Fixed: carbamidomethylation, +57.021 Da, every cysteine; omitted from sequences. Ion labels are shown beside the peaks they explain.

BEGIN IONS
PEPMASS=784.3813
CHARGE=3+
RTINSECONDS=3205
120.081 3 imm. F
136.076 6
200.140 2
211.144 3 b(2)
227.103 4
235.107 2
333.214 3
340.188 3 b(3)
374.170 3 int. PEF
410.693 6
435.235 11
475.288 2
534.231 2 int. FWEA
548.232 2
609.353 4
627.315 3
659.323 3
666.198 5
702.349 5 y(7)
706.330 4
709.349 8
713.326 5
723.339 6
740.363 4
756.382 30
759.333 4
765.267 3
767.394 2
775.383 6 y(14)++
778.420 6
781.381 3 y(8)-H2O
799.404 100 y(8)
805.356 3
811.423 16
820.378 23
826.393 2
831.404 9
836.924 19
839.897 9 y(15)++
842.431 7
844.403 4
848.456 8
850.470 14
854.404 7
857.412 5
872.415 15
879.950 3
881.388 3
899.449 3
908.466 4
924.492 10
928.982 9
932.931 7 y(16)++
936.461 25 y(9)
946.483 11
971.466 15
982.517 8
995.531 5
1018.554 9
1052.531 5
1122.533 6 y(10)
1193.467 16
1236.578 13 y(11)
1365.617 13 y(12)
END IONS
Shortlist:
  LPEFWEAIENWHPSAASNPR | 0.99
Mods: none | Calculated mass: 2350.1131 Da | Precursor error: +3.8 ppm | Share of listed intensity explained: 36% | Backbone bonds with an ion: 11 of 19 | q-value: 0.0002 | Protein: Uncharacterized protein (PPAR00522_LOCUS2402, A0A7S0UT38) | Protein positions: 47-66 | Precursor neutral mass: 2350.122 Da | Residues the ladder does not order: L1-P2, A7-I8, S14-R20

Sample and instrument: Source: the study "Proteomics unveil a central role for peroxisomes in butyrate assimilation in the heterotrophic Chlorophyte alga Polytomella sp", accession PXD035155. Sample from Polytomella sp. SAG 198.80. Sample details: strain: SAG 198.80; material: cells; medium: HBP medium with butyrate (1 gC/L); time: exponential growth phase. Protease: trypsin. For these measurements the instrument was Q Exactive HF.